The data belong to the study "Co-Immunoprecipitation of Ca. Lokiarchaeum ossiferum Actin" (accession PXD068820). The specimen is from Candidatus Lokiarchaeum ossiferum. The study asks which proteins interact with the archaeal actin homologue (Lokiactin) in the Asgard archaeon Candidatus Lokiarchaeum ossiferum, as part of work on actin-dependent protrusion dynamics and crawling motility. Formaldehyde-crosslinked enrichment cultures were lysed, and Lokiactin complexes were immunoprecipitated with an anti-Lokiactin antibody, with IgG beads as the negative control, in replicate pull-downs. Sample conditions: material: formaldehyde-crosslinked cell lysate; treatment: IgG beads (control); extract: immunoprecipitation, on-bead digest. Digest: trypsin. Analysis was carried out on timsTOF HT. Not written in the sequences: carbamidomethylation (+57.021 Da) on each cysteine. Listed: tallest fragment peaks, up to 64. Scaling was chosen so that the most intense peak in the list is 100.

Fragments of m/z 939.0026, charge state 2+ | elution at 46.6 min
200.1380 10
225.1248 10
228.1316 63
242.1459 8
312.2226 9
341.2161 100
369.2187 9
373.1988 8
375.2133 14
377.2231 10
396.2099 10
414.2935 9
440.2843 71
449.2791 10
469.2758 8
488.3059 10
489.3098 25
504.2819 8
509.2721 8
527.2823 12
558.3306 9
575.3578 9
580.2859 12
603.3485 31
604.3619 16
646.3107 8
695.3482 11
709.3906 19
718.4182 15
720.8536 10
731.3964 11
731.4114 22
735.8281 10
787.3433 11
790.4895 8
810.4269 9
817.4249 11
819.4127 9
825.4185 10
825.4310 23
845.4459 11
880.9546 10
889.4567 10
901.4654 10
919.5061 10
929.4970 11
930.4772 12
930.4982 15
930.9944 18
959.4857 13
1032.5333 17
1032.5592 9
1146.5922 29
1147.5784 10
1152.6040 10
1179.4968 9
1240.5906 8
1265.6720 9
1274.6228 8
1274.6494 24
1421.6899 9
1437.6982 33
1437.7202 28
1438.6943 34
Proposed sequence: VQLVYQNNAEMVIVEK (99%)
Formula: C83H137N21O26S
Bond coverage: 10 of 15
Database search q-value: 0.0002
Source protein: Carboxypeptidase regulatory-like domain-containing protein (NEF87_005053, A0ABY6HZG1)
Protein positions: 834-849
Protein's organism: Candidatus Lokiarchaeum
Explained peaks: 200.1380 (a2) | 228.1316 (b2) | 341.2161 (b3) | 440.2843 (b4) | 488.3059 (y4) | 504.2819 (internal QLVY) | 603.3485 (b5) | 718.4182 (y6) | 731.4114 (b6) | 825.4310 (y14²⁺) | 845.4459 (b7) | 880.9546 (y15-NH3²⁺) | 889.4567 (y15²⁺) | 901.4654 (y8-NH3) | 930.4772 (parent-NH3²⁺) | 959.4857 (b8) | 1032.5333 (y9) | 1146.5922 (y10) | 1274.6494 (y11) | 1437.6982 (y12) | 1438.6943 (y12 13C)